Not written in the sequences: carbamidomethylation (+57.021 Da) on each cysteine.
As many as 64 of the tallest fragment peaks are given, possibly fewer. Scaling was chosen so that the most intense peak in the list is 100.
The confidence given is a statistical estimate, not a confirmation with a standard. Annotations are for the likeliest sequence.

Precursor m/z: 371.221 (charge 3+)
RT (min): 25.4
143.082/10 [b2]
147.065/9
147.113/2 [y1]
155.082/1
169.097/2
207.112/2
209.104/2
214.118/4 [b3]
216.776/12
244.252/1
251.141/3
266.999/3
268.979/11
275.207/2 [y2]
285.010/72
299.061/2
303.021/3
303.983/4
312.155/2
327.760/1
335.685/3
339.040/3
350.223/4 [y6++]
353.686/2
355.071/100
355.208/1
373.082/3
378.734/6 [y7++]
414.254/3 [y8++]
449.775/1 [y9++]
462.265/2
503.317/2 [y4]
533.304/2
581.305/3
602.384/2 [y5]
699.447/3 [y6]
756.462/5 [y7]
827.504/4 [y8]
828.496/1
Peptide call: AAAAAGPVDIKK
How sure: very high
Alternatives: none in contention
Calculated mass: 1110.6397 Da
Share of listed intensity explained: 16%
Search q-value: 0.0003
From protein: Regulator of G-protein signaling 9a isoform X1 (rgs9a, A0AC58IZN6)

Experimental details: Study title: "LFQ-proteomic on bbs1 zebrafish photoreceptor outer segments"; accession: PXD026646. The sample was sourced from Danio rerio. Peptides were produced with trypsin as the protease. Instrument: Q Exactive HF; fragmentation: HCD.